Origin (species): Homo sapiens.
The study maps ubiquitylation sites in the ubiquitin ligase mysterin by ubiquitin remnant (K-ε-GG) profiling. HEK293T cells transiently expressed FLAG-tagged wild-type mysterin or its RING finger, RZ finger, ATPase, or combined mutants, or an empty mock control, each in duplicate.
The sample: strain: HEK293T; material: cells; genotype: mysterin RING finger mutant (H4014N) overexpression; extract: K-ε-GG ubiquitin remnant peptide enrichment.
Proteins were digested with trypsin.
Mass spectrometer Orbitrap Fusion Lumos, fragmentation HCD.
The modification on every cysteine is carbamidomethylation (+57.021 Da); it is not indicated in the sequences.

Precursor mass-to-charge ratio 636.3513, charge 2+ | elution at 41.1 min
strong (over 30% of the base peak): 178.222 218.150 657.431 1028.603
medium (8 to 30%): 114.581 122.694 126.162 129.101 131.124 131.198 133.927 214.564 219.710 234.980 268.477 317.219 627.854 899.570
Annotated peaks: y2 = 218.150; y3 = 317.219; y6 = 657.431; y7 = 899.570; y8 = 1028.603; y1-H2O = 129.101
Ranked matches:
- NEEK(gg)LQVVAK, 0.99
Modified residues: a diglycine remnant of ubiquitin on K4 | Monoisotopic mass: 1270.6881 Da | Bond coverage: 5 of 9 | From protein: Inactive hydroxysteroid dehydrogenase-like protein 1 (HSDL1, Q3SXM5) | Taxon: Homo sapiens